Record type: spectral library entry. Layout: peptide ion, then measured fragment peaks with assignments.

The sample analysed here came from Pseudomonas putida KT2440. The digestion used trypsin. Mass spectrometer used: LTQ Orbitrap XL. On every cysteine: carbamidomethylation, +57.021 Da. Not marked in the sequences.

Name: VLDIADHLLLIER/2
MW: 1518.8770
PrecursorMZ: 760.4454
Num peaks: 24
120.081 296
129.102 318
136.076 125
175.119 189 y1
185.165 205 a2
187.108 999
201.123 61
213.159 76 b2
328.186 377 b3
596.857 121 y10++
643.408 66 y5
654.373 114 y11++
698.059 63
698.390 169
710.909 28 y12++
756.496 64 y6
893.561 112 y7
1008.590 121 y8
1079.620 304 y9
1080.638 119
1106.582 84
1219.663 108
1307.729 117 y11
1332.739 29
Confidence: 99%

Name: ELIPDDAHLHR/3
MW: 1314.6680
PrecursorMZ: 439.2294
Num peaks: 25
110.071 106 H immonium
129.102 596
159.112 34
175.118 403 y1
197.127 115
213.086 69 internal PD
215.139 427 a2
243.133 165 b2
274.186 495
312.178 74 y2
317.180 111 y5++
320.825 246 y8+++
328.112 108 internal PDD
374.694 117 y6++
403.228 182
425.260 213 y3
432.208 280 y7++
474.266 999
480.734 965 y8++
573.336 75
633.350 112 y5
724.396 77
748.372 66
789.452 79
863.404 115 y7
Confidence: 99%